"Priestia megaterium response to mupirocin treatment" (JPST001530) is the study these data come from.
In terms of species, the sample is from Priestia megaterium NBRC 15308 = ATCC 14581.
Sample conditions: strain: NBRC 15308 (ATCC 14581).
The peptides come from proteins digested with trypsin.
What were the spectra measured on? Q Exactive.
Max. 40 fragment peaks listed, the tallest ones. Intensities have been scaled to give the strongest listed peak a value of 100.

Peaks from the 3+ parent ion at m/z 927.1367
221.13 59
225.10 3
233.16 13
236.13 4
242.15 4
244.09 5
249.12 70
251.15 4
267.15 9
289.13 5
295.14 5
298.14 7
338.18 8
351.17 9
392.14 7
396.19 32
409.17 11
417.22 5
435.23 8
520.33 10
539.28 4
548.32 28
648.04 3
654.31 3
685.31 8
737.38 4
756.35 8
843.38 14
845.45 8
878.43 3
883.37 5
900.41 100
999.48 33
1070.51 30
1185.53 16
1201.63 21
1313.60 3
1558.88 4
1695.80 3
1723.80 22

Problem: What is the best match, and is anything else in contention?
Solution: TFFIPISHLPAELQDAVGSAYLCMR [99%]

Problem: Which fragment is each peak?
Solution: {"221.13": "a2", "225.10": "internal-SH", "242.15": "internal-LQ", "244.09": "internal-QD", "249.12": "b2", "251.15": "internal-HL", "267.15": "internal-FF-28", "289.13": "y2-17", "295.14": "internal-FF", "298.14": "internal-PAE", "338.18": "internal-ISH", "392.14": "y3-17", "396.19": "b3", "409.17": "y3", "435.23": "internal-PISH", "539.28": "internal-PAELQ", "548.32": "internal-PISHL", "654.31": "internal-PAELQD", "685.31": "y5", "756.35": "y6", "843.38": "y7", "883.37": "y8-17", "900.41": "y8", "999.48": "y9", "1070.51": "y10", "1185.53": "y11", "1313.60": "y12", "1723.80": "y16"}

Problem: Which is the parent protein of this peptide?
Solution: Squalene/phytoene synthase family protein (BG04_787, A0A0B6AV82), residues 21 to 45.

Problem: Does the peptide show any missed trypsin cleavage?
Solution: Missed cleavages: none.

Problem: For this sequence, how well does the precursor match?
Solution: A theoretical m/z of 927.1364 puts the error at +0.3 ppm.

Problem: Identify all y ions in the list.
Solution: y3, y5, y6, y7, y8, y9, y10, y11, y12 and y16.